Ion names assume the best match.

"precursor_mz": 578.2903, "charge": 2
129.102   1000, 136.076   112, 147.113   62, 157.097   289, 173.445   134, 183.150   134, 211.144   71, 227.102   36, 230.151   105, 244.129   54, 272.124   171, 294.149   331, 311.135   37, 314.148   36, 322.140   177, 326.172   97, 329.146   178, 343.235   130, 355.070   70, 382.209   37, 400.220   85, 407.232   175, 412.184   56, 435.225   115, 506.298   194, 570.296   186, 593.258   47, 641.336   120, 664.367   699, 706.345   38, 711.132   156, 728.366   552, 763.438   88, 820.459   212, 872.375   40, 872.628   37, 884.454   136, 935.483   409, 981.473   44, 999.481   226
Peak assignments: 147.113 is y1; 294.149 is y2; 407.232 is y3; 570.296 is y4; 641.336 is y5; 728.366 is y6; 884.454 is y8; 999.481 is y9; 157.097 is b2; 272.124 is b3; 329.146 is b4; 230.151 is y2-CH4SO; 343.235 is y3-CH4SO; 506.298 is y4-CH4SO; 664.367 is y6-CH4SO; 763.438 is y7-CH4SO; 820.459 is y8-CH4SO; 935.483 is y9-CH4SO; 981.473 is y9-H2O; 311.135 is b4-H2O; 129.102 is a2; 244.129 is a3; 322.140 is internal SAY; 435.225 is internal SAYL; 136.076 is imm. Y
Peptide matches:
#1 GVDGVSAYLM[+15.9949]K	0.99
Mods: oxidation on M10
Theoretical neutral mass: 1154.5642 Da
Intensity explained: 84%
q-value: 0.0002

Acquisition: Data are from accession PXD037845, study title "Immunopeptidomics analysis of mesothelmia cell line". Sample origin: Homo sapiens. No protease was used to prepare these peptides. MS/MS acquired on Orbitrap Fusion.